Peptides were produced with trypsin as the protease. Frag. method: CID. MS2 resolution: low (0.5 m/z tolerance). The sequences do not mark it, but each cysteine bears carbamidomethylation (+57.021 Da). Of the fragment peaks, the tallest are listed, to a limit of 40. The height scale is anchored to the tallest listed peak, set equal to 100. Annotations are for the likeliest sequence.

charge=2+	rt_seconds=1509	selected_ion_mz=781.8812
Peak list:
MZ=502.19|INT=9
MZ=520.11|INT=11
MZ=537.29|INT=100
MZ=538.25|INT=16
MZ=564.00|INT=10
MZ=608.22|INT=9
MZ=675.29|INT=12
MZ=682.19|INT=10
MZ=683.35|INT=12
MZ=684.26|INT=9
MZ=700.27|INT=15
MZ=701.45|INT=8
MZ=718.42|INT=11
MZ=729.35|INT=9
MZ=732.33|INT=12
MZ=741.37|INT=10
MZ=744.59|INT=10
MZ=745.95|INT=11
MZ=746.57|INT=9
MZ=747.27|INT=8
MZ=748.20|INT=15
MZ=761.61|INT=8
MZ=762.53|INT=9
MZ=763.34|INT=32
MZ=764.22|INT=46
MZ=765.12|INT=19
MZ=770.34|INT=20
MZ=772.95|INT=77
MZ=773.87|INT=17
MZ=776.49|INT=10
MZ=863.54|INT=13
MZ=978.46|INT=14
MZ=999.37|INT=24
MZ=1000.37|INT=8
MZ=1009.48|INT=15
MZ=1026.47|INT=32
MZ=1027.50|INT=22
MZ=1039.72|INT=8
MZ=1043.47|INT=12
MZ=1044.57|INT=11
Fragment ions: y5 (537.29) | y6 +A (608.22) | y8 +PA (776.49) | y9 +S (863.54) | y10 +D (978.46) | b7 (700.27) | b11 (1026.47) | b7-H2O (682.19) | precursor-H2O^2 (772.95) | y5+i (538.25) | b7+i (701.45) | b11+i (1027.50)
Top candidate: QQADAADSPAAPPPAR 0.90
Modified residues: none
Elemental formula: C65H103N21O24
Precursor mass error: -0.4 ppm
Matched intensity: 46%
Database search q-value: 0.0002